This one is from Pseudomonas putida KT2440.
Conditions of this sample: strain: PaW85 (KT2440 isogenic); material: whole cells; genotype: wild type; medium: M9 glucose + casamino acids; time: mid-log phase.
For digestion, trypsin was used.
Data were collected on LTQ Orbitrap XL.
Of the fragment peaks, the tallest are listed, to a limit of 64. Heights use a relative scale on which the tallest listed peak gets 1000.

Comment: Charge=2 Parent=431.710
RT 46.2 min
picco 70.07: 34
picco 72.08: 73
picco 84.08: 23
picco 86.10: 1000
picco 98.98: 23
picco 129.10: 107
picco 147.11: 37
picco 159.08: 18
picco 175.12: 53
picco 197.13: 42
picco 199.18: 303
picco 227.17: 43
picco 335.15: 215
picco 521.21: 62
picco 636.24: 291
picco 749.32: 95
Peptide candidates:
1. ILDADC(cam)R: 90%
Mods: carbamidomethylation on C6
Calculated mass: 861.4015 Da
Cleavages seen: 5 of 6
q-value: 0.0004
Protein: Acetyl-coenzyme A synthetase 2 (acsA2, Q88DW6)
Organism: Pseudomonas putida
Precursor neutral mass: 861.405 Da
Order taken from the database: A4-D5
Identified fragments: 86.10 Imm-L/I, 175.12 y1, 199.18 a2, 227.17 b2, 335.15 y2, 521.21 y4, 636.24 y5, 749.32 y6